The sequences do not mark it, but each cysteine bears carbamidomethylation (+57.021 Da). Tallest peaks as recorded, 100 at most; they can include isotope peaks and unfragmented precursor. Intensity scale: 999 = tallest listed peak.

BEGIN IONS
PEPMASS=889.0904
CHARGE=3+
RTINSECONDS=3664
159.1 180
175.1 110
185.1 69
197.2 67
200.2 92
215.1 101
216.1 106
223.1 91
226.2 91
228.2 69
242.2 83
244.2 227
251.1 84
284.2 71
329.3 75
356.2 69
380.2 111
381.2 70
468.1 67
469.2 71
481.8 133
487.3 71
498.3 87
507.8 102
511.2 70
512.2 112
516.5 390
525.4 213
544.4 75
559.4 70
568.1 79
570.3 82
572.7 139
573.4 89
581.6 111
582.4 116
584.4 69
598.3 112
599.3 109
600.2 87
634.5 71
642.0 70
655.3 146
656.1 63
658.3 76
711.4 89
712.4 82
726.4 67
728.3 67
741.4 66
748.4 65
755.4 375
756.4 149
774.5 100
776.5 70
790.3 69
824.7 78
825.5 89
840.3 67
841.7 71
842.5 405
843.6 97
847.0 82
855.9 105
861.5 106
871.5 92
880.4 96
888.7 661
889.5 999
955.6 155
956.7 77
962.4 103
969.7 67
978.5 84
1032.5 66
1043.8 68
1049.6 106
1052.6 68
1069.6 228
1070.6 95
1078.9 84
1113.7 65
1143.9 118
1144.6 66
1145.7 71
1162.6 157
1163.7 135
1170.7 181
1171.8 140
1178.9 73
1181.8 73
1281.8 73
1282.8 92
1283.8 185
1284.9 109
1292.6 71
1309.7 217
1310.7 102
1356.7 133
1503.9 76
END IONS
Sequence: (fo)-FNGGGHINHSIFWTNLSPNGGGEPK, probability 0.60
Identified fragments: 159.1: Imm-W, 226.2: y2-H2O, 244.2: y2, 481.8: b9^2, 487.3: y5, 525.4: b10^2, 544.4: y6, 570.3: a6, 598.3: b6, 655.3: b12^2, 658.3: y7, 711.4: b7, 748.4: b13^2, 755.4: y8, 756.4: y8 isotope, 825.5: b8, 842.5: y9, 843.6: y9 isotope, 847.0: b15-H2O^2, 855.9: b15^2, 955.6: y10, 956.7: y10 isotope, 962.4: b9, 1032.5: b10-NH3, 1049.6: b10, 1069.6: y11, 1070.6: y11 isotope, 1144.6: b11-H2O, 1162.6: b11, 1163.7: b11 isotope, 1170.7: y12, 1171.8: y12 isotope, 1309.7: b12, 1310.7: b12 isotope, 1356.7: y13, 1503.9: y14

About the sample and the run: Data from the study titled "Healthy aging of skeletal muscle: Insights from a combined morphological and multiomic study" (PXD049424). The sample derives from Homo sapiens. Sample conditions: material: skeletal muscle biopsy; clinical group: healthy (no neuromuscular disorder); extract: whole tissue protein lysate, tryptic digest. Digestion protease: trypsin. MS2 spectra: HCD, acquired on Orbitrap Fusion Lumos. MS2 resolution: low (0.5 m/z tolerance).